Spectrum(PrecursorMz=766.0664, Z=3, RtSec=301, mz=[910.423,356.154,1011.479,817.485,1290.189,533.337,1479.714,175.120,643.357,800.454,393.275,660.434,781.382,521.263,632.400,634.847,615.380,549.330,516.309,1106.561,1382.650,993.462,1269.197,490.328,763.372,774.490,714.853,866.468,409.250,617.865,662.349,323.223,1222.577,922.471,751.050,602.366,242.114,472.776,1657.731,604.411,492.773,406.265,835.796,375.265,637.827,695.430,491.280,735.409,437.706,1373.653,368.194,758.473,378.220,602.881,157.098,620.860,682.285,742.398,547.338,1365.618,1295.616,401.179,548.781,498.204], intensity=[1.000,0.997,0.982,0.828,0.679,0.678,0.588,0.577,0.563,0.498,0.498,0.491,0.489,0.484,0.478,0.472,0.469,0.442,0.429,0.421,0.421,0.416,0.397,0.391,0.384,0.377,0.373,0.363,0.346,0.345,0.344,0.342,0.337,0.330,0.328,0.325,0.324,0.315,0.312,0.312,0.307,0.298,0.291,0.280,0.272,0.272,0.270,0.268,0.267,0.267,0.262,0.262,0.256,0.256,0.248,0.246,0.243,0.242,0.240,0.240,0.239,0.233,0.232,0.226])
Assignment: (+304.21)-AR(+0.98)VANPSGNLTETYVQDR
Assignment confidence: likely, 75%
Next best: none of these - long shot, 25%
Annotation: 175.12 = y1, 781.38 = y6, 910.42 = y7, 1011.48 = y8, 1295.62 = y11, 1382.65 = y12, 1479.71 = y13, 533.34 = b2, 632.40 = b3, 817.49 = b5, 409.25 = b5(2+), 643.36 = b10(2+), 401.18 = y3-NH3, 763.37 = y6-H2O, 993.46 = y8-H2O, 1106.56 = y9-H2O, 1365.62 = y12-NH3, 516.31 = b2-NH3, 615.38 = b3-NH3, 800.45 = b5-NH3, 492.77 = b7-NH3(2+), 634.85 = b10-NH3(2+), 604.41 = a3, 242.11 = int(PSG), 356.15 = int(NPSG)

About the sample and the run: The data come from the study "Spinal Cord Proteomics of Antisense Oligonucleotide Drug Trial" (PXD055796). Organism of origin: Homo sapiens. Urea lysis, LysC/trypsin digestion, HLB desalting, TMT labelling with a pooled internal standard per batch, high-pH reversed-phase offline fractionation, nano C18 180-min gradient, data-dependent HCD MS/MS on Orbitrap Astral. Digestion protease: trypsin. Run on Orbitrap Astral, fragmented with HCD.